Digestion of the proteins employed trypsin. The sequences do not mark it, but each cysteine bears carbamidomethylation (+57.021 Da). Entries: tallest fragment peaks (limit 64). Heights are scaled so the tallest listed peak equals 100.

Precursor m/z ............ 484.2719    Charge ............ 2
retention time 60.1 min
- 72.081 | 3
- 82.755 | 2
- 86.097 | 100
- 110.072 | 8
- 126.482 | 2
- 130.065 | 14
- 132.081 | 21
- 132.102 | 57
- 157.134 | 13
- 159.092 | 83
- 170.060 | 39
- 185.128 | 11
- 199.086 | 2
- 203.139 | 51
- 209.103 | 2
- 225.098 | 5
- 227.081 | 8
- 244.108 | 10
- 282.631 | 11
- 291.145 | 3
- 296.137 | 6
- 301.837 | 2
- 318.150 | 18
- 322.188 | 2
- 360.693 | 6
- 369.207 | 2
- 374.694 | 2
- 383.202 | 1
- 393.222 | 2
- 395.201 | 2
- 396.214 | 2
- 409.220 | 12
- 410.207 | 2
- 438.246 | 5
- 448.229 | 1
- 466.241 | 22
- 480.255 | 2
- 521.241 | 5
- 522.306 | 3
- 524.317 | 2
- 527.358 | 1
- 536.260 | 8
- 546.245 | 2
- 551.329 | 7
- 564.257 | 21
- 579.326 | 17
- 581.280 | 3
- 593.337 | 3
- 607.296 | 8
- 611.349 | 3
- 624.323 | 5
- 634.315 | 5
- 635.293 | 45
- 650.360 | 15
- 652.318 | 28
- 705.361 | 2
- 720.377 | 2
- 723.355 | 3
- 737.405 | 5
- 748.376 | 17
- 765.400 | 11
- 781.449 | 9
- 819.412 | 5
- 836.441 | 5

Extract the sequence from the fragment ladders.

Precursor m/z 484.2719, charge 2+, neutral mass 966.529 Da.

Take water plus a proton (19.018) as the start and read the y series from the C-terminus:
y1 132.102: +113.084 = L/I
y2 203.139: +71.037 = A
y? 524.317: +321.178 = unidentified residues
y? 611.349: +87.032 = S
y? 781.449: +170.100 = a gap, perhaps A + V, or G + L/I
Mass difference, last y ion to MH+: 186.09 = W

We read the b series from the N-terminus, starting from a proton (1.007):
b2 244.108: +243.101 = a gap, perhaps D + Q, or E + N, or G + W
b? 581.280: +337.172 = unidentified residues
b? 652.318: +71.038 = A
b? 765.400: +113.082 = L/I
b? 836.441: +71.041 = A
From the final b ion to the whole peptide (MH+ minus water): 113.08 = L/I

From b 244.108, y 781.449 and the neutral mass: 57.01 = G
From b 244.108, y 611.349 and the neutral mass: 113.09 = L/I
From b 581.280, y 524.317 and the neutral mass: 137.05 = H

WGLSHAIAL is the matched peptide, and its calculated mass is 966.529 Da. Telling L from I takes more than these masses.

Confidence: almost certain, 99%
Matched peaks: imm(L/I) at 86.097, imm(W) at 159.092, y1 at 132.102, y2 at 203.139, b6 at 652.318, internal LSHA at 409.220, y2-H2O at 185.128, b7 at 765.400, b2 at 244.108, y8 at 781.449, imm(H) at 110.072, internal SHA at 296.137, internal SH at 225.098, b8 at 836.441, b6-H2O at 634.315, a6 at 624.323, a7 at 737.405, b5 2+ at 291.145, y6-H2O at 593.337, y6 at 611.349, b5 at 581.280, internal GLSH at 395.201, internal HA at 209.103, internal HAI at 322.188, y5 at 524.317, internal HAIA at 393.222, b7 2+ at 383.202